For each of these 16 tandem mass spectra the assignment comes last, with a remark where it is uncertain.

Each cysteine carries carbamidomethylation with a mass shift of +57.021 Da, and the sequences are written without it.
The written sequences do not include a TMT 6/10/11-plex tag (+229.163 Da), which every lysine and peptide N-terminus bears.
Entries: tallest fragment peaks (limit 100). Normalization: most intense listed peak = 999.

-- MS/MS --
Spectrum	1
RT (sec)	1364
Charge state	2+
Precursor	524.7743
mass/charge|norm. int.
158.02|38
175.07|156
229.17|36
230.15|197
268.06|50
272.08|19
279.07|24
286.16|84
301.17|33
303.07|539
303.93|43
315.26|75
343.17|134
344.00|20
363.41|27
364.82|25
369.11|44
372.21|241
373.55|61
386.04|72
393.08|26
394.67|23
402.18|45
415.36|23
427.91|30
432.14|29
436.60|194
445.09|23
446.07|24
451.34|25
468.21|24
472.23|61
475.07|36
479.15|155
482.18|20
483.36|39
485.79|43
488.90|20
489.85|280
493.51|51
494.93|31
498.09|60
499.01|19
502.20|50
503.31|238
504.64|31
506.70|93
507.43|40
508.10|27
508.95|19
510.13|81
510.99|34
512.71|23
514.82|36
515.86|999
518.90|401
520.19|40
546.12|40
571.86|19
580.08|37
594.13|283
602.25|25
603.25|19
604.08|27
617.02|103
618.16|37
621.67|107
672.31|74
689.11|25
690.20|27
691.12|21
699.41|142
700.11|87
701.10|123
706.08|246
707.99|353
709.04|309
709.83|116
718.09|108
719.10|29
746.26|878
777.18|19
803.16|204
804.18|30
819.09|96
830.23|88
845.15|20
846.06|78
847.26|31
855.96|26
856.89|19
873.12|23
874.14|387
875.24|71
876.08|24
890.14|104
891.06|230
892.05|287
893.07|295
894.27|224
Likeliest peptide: LCNEGAR
Conf.: 0.80
Labelled peaks:
175.07 y1
303.07 y3
432.14 y4
546.12 y5
706.08 y6
343.17 b1
503.31 b2
617.02 b3
746.26 b4
803.16 b5
874.14 b6
158.02 y1-NH3
315.26 a1
515.86 p-H2O++
618.16 b3 13C
804.18 b5 13C
875.24 b6 13C

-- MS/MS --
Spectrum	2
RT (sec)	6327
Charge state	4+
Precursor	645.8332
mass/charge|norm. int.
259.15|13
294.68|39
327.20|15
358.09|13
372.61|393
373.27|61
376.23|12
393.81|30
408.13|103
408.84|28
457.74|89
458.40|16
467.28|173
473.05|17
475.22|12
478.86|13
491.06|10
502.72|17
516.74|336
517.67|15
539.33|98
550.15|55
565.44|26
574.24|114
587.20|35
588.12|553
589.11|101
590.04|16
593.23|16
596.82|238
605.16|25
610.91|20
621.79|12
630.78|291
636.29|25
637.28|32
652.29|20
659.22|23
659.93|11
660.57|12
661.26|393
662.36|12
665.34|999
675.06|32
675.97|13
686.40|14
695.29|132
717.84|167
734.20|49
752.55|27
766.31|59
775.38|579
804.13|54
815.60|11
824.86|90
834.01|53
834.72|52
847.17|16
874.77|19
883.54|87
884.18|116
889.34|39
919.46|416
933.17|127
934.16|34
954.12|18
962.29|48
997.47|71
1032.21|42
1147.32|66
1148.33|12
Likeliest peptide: no peptide assigned

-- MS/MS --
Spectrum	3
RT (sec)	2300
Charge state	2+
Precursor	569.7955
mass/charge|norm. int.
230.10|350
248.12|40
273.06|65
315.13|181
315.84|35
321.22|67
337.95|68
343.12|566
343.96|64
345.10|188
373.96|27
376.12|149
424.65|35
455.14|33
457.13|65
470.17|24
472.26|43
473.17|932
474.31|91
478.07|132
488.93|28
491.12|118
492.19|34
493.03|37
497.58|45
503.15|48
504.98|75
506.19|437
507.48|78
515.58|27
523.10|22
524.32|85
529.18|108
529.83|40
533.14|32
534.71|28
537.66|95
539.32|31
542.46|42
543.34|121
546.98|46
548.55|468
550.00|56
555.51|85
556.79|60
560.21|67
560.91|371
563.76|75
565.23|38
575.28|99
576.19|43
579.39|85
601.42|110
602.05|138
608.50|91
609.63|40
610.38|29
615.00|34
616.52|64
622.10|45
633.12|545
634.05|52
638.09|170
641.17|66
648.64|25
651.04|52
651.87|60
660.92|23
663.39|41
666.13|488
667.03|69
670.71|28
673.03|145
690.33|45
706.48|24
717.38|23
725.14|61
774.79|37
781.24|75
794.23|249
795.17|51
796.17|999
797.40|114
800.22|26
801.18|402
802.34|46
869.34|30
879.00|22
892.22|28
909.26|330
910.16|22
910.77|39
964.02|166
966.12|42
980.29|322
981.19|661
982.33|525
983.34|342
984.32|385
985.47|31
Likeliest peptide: DWAAQYR
Conf.: 0.60
Labelled peaks:
337.95 y2
794.23 y6
345.10 b1
602.05 b3
673.03 b4
801.18 b5
964.02 b6
503.15 a2
560.91 p-H2O++
795.17 y6 13C
802.34 b5 13C

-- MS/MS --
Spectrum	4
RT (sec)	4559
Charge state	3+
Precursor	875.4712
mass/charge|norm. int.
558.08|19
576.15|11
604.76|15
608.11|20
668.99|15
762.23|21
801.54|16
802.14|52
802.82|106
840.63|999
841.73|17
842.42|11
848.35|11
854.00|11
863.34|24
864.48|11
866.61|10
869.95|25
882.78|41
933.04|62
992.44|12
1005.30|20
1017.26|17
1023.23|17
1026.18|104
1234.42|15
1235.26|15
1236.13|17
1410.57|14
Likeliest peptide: unidentified

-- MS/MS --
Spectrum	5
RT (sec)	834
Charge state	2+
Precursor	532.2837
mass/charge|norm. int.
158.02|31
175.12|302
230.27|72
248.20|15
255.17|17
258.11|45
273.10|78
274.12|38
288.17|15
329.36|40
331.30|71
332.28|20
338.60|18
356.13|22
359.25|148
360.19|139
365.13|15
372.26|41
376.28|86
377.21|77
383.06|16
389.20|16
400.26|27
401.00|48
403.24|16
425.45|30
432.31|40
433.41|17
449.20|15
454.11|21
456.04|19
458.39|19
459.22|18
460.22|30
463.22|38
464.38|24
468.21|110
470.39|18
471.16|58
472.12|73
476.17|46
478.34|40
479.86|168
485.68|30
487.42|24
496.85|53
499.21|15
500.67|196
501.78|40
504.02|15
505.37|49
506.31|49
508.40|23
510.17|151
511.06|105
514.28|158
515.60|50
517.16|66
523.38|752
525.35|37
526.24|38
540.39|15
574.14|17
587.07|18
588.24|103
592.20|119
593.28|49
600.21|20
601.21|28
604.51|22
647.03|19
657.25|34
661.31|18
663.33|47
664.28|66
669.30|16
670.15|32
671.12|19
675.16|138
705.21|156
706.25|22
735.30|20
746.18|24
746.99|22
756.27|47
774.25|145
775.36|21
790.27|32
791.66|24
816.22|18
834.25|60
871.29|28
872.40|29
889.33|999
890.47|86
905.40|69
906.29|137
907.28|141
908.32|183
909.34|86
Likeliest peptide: none found

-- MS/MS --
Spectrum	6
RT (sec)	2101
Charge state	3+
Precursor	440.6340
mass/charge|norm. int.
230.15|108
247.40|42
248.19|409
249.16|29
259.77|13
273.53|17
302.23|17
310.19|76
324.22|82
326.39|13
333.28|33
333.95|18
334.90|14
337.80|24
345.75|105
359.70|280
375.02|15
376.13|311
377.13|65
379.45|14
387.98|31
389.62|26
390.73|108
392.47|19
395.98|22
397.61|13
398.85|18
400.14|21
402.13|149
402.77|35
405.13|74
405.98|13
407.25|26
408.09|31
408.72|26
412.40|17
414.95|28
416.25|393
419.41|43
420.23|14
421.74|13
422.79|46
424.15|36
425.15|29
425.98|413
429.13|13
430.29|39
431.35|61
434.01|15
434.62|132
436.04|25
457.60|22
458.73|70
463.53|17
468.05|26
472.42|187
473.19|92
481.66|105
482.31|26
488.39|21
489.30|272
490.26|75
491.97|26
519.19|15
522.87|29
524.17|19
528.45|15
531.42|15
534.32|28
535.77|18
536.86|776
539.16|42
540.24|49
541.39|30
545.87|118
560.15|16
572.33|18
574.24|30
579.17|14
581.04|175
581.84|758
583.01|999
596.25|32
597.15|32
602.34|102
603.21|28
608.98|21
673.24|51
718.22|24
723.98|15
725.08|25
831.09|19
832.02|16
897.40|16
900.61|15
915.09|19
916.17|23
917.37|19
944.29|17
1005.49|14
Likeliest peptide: unknown

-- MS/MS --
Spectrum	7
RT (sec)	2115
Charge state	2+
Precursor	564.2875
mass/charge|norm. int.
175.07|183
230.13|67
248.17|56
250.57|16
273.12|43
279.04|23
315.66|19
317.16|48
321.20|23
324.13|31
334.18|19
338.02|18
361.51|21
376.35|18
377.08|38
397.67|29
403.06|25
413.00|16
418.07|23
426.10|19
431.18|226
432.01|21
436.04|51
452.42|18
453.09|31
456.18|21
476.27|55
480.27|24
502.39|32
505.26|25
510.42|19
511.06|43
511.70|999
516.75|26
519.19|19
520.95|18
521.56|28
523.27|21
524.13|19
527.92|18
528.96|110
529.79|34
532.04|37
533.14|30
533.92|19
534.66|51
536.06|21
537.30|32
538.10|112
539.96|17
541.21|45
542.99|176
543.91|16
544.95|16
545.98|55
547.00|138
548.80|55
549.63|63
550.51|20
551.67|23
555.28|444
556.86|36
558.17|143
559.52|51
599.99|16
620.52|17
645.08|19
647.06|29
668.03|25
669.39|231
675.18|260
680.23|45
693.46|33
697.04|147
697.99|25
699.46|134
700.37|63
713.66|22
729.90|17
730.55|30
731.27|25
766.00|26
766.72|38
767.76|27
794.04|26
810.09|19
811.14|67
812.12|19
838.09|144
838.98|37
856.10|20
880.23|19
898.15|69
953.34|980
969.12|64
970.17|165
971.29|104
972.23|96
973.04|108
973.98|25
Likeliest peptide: SNPFYDR
Conf.: 0.70
Labelled peaks:
175.07 y1
453.09 y3
697.04 y5
811.14 y6
317.16 b1
431.18 b2
675.18 b4
838.09 b5
953.34 b6
436.04 y3-NH3
680.23 y5-NH3
511.06 b3-NH3
403.06 a2
555.28 p-H2O++
432.01 b2 13C
697.99 y5 13C
812.12 y6 13C
838.98 b5 13C

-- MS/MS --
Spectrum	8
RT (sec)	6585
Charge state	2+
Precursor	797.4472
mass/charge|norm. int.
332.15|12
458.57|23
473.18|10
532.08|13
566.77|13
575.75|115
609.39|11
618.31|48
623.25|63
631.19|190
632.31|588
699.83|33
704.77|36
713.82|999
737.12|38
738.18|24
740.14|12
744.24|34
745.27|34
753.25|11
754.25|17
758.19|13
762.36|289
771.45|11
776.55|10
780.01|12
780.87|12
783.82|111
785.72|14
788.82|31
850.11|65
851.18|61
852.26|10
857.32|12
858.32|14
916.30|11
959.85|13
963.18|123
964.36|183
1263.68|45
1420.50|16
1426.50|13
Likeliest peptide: not identified

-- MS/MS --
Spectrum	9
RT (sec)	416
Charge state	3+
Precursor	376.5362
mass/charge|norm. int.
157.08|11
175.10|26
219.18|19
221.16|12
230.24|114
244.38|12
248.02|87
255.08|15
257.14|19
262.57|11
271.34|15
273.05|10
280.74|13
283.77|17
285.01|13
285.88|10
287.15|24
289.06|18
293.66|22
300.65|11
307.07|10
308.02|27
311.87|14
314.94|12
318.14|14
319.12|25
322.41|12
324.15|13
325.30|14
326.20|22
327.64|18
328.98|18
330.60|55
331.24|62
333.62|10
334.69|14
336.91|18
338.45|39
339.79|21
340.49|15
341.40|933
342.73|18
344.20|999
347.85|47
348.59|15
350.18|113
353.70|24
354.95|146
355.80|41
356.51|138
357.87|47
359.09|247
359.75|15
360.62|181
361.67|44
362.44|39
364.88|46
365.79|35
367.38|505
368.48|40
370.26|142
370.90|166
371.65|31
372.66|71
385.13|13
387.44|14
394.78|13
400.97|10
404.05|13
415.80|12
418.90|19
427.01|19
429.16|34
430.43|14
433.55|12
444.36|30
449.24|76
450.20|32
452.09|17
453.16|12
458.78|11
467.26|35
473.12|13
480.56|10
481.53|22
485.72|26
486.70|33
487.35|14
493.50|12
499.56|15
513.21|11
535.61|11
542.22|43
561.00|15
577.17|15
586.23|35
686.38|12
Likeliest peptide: QALHCNR
Conf.: 0.55
Labelled peaks:
175.10 y1
449.24 y3
586.23 y4
293.66 y4++
350.18 y5++
429.16 b2
542.22 b3

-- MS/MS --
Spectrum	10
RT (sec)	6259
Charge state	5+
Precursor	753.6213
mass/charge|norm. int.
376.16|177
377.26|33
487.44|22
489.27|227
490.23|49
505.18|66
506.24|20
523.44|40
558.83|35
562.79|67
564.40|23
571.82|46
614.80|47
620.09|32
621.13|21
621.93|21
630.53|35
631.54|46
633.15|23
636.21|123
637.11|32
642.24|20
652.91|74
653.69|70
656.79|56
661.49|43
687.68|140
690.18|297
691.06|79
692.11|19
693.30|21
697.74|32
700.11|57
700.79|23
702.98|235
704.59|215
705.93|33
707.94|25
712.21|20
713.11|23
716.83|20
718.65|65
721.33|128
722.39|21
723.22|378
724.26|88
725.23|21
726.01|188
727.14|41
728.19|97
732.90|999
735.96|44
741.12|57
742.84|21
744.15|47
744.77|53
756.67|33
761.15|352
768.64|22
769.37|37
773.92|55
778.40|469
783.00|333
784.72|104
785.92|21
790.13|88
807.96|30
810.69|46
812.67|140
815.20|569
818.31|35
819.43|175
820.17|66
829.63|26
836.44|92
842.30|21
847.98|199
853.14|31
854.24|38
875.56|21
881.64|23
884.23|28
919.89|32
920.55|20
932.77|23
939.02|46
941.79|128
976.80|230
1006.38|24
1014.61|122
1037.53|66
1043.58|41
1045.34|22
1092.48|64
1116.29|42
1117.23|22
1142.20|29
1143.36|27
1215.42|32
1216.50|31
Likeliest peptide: no confident match

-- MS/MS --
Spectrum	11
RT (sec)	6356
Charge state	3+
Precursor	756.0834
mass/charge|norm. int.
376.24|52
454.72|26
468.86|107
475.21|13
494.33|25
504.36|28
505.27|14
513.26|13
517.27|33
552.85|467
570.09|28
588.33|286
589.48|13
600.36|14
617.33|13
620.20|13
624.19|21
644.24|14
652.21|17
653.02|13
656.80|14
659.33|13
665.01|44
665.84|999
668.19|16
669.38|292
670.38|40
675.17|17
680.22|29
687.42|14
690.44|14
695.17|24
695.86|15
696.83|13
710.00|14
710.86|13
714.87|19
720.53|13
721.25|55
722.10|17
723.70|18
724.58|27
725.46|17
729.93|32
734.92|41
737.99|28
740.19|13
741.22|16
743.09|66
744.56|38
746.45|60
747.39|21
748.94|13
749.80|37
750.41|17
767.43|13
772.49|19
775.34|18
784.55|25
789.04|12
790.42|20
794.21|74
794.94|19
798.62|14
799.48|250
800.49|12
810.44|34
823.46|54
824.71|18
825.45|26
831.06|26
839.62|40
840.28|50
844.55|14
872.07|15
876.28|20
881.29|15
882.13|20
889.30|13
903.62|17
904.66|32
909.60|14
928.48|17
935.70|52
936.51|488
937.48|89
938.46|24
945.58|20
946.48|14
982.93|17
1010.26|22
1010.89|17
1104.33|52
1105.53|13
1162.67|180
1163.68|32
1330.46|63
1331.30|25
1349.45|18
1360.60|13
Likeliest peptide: AVGIVPGIPEPCCVPDK
Conf.: 0.98
Calculated monoisotopic mass: 2265.2267 Da; Backbone bonds with an ion: 8 of 16; Source protein: Growth/differentiation factor 10 (Gdf10, P97737)
Labelled peaks:
376.24 y1
588.33 y3
504.36 y6++
552.85 y7++
665.84 y9++
799.48 y12++
669.38 b5
823.46 b7
936.51 b8
468.86 b8++
517.27 b9++
1162.67 b10
589.48 y3 13C
937.48 b8 13C
1163.68 b10 13C

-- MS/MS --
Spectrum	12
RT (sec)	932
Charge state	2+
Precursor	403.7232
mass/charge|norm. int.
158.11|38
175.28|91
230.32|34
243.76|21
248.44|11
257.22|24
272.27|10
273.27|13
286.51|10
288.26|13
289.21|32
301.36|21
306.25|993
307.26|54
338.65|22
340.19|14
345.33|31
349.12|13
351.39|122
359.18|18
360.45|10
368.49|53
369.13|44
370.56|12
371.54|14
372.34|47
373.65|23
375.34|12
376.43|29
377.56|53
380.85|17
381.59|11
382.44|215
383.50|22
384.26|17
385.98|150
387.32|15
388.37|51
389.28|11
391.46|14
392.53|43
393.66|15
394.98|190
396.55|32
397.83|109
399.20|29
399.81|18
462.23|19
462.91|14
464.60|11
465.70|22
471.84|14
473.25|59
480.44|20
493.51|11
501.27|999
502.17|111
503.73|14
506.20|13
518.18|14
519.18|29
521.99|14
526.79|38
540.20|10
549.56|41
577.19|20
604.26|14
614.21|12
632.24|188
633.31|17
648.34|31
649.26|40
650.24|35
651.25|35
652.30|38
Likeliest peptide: no reliable match

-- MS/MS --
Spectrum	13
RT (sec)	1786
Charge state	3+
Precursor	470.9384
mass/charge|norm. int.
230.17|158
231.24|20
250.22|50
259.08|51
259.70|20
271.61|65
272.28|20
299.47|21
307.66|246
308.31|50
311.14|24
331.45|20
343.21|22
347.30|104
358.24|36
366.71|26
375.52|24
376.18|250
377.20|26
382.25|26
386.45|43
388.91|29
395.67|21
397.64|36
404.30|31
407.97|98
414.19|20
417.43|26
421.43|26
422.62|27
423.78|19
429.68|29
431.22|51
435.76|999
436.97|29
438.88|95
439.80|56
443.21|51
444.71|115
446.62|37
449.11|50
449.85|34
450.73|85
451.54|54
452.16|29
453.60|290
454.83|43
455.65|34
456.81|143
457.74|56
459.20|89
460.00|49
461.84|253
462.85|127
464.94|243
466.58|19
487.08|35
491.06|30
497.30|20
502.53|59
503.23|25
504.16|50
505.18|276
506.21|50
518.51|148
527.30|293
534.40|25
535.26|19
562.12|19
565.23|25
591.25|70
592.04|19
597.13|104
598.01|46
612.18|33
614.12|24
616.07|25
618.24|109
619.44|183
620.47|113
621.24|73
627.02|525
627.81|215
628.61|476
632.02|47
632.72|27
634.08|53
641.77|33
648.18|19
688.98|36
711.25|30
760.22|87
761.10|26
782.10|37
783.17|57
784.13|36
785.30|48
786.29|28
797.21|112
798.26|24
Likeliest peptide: LRDYEEK
Conf.: 0.70
Labelled peaks:
376.18 y1
505.18 y2
797.21 y4
456.81 y5++
343.21 b1
307.66 b3++
453.60 b5++
518.51 b6++
444.71 b5-H2O++
464.94 p-H2O+++
377.20 y1 13C
506.21 y2 13C
798.26 y4 13C

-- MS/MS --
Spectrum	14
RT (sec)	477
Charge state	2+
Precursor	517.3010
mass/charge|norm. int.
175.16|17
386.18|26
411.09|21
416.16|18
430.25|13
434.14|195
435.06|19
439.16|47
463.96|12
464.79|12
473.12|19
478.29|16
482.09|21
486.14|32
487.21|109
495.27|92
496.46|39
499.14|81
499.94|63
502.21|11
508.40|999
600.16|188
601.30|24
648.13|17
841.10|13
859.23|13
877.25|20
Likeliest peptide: no confident match

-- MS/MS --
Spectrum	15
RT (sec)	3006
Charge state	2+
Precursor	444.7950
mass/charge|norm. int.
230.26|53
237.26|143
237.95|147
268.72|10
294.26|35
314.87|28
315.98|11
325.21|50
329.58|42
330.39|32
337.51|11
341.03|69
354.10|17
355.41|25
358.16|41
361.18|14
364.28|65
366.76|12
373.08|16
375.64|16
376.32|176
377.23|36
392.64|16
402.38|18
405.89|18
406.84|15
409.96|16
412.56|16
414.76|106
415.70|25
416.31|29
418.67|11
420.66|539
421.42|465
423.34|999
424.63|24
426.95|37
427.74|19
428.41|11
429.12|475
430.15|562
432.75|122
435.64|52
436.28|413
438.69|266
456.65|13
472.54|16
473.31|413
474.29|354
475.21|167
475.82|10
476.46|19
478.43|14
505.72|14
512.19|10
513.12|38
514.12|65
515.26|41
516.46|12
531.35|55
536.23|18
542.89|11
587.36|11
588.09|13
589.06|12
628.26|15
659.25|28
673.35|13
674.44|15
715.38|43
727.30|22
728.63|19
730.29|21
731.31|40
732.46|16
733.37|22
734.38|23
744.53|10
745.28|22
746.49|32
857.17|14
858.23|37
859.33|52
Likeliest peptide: not identified

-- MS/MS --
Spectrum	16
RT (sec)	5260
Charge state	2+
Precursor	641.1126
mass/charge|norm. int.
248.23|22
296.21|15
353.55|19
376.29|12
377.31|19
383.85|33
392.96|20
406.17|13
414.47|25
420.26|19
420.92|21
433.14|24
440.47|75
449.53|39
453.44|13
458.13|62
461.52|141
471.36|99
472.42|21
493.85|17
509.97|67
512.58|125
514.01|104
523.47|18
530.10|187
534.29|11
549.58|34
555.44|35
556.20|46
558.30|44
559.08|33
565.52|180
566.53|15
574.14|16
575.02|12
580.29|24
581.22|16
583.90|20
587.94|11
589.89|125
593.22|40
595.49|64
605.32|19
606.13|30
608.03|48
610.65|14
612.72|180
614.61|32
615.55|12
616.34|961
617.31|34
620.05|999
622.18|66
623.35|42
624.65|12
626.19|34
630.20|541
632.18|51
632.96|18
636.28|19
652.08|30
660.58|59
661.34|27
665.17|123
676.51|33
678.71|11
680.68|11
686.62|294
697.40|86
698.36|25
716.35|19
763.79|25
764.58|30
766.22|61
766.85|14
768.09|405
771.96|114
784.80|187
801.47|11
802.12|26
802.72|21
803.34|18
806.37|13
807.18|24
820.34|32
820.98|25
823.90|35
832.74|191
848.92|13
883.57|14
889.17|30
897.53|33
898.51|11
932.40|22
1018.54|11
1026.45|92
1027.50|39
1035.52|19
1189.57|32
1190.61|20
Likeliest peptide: unidentified

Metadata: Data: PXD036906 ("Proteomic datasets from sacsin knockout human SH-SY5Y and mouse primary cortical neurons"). The sample was prepared from Mus musculus. Digestion was done with trypsin. Fragmentation: CID. Fragment masses are of low resolution, good to about 0.5 m/z.